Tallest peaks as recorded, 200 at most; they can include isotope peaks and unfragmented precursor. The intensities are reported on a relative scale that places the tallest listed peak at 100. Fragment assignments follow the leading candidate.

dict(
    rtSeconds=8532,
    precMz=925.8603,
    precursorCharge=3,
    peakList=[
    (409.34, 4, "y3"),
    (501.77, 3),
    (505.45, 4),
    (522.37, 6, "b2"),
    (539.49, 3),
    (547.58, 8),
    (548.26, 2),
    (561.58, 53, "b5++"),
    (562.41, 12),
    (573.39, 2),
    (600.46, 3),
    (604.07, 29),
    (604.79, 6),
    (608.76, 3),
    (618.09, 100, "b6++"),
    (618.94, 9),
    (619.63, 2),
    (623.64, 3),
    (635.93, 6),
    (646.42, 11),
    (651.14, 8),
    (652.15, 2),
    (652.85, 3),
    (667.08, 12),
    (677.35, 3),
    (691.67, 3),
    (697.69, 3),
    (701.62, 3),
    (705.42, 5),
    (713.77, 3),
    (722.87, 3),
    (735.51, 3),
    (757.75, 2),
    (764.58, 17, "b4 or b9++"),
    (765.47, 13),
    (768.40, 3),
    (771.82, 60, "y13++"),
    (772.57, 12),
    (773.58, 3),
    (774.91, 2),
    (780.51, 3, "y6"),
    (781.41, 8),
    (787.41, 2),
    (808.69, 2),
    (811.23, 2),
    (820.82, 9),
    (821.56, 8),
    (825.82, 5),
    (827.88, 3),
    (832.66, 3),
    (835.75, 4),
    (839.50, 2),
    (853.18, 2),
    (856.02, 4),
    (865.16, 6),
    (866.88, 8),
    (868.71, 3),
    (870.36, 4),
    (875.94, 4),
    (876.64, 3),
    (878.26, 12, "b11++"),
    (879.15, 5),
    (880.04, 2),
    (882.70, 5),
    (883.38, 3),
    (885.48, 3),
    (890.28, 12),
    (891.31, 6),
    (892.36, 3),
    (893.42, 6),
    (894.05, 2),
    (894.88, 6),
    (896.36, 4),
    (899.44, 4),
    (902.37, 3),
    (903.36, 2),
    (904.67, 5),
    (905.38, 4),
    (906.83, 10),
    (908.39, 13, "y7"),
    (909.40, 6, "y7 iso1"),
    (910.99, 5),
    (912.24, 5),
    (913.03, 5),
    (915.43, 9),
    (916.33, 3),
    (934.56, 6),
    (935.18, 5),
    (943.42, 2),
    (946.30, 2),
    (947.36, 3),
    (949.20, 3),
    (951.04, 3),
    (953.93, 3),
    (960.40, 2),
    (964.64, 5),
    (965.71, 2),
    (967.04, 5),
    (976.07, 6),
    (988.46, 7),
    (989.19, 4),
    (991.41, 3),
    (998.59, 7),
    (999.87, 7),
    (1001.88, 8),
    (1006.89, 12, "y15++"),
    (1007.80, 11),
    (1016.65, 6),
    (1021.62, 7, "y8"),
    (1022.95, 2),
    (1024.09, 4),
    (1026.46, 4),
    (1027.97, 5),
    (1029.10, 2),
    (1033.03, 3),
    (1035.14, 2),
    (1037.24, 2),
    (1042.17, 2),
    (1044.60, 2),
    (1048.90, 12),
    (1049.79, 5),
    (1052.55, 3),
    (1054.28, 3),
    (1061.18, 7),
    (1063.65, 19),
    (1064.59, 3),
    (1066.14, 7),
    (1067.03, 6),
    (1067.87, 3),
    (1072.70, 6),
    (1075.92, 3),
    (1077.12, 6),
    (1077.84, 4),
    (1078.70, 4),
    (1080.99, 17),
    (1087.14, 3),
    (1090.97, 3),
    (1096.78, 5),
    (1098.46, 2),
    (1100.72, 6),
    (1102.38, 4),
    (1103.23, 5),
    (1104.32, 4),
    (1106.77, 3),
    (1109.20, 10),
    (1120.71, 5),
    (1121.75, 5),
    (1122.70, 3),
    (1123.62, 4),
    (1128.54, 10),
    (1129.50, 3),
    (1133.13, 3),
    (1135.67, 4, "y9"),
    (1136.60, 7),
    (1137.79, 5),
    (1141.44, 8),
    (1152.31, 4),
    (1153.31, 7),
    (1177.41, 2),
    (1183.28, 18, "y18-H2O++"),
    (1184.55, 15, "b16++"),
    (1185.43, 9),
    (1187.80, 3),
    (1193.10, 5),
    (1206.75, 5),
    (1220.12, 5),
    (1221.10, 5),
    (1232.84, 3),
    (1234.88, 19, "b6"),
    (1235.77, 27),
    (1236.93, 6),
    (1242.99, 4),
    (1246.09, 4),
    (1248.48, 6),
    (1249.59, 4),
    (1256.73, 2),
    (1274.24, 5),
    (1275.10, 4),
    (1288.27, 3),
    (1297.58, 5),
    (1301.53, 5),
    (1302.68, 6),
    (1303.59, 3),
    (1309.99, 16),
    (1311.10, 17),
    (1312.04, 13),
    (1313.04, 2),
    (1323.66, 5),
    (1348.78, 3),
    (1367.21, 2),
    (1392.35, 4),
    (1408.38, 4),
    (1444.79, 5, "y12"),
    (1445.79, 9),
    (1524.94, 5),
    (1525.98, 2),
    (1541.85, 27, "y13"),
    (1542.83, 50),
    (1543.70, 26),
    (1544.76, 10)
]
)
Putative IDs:
#1 [TMT6plex]-YELEK[TMT6plex]LPPVLNLQELEAYR	99%
Bonds covered: 10 of 18
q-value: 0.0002
Organism: Homo sapiens
Precursor neutral mass: 2774.559 Da

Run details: This sample is of Homo sapiens origin. The proteins had been digested by trypsin. Run on Orbitrap Fusion Lumos, fragmented with CID. MS2 resolution: low (0.5 m/z tolerance).